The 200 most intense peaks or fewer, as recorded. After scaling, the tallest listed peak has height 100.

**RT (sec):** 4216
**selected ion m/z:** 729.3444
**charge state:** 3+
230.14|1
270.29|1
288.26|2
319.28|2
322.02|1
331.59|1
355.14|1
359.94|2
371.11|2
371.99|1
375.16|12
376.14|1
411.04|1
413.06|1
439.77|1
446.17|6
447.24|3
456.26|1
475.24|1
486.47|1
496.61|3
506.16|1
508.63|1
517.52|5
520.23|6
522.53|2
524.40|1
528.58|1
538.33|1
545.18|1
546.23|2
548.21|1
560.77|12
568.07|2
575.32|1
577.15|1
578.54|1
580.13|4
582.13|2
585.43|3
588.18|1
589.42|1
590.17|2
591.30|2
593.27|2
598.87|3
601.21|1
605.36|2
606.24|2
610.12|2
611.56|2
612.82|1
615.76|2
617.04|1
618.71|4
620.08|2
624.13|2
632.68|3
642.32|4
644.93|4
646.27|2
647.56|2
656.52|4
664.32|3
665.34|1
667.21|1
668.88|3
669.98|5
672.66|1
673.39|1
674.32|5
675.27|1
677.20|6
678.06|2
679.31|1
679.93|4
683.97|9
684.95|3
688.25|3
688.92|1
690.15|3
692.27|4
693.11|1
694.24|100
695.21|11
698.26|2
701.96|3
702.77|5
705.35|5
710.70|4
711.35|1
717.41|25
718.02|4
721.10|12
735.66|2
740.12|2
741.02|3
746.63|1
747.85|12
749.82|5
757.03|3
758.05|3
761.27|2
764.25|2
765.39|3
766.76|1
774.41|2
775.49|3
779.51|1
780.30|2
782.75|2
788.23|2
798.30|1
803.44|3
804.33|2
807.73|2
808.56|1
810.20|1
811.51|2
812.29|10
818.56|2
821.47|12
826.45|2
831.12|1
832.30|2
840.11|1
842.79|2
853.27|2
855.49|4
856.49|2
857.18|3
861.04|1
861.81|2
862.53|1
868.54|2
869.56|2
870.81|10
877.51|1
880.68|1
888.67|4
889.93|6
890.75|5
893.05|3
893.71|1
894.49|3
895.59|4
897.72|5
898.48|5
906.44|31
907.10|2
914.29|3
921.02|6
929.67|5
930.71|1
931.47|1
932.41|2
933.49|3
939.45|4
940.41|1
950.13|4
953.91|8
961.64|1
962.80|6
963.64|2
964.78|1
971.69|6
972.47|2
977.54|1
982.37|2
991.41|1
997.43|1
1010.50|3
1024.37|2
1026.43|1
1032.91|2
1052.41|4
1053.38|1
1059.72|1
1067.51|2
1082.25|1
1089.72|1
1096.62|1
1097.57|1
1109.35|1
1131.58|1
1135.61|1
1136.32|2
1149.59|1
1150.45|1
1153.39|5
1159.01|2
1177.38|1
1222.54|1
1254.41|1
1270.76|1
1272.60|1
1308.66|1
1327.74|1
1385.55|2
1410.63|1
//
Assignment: DDVATAEHAAATTEEEVASLR, probability 0.99
PTMs: none
Formula: C89H144N26O38
Theoretical neutral mass: 2185.0135 Da
Precursor mass error: -1.0 ppm
Intensity explained: 17%
Bonds covered: 7 of 20
Residues the ladder does not order: D1-A11, S19-R21
Annotated peaks:
375.16	y3
376.14	y3 iso1
446.17	y4
692.27	b14²⁺
747.85	b15-H2O²⁺
803.44	y7
804.33	y7 iso1
812.29	b16-H2O²⁺
821.47	b16²⁺
870.81	b17²⁺
906.44	b18²⁺
932.41	y8
1052.41	b11
1053.38	b11 iso1
1153.39	b12

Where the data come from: Digest: trypsin. Fragmentation | CID. Fragment tolerance: 0.5 m/z.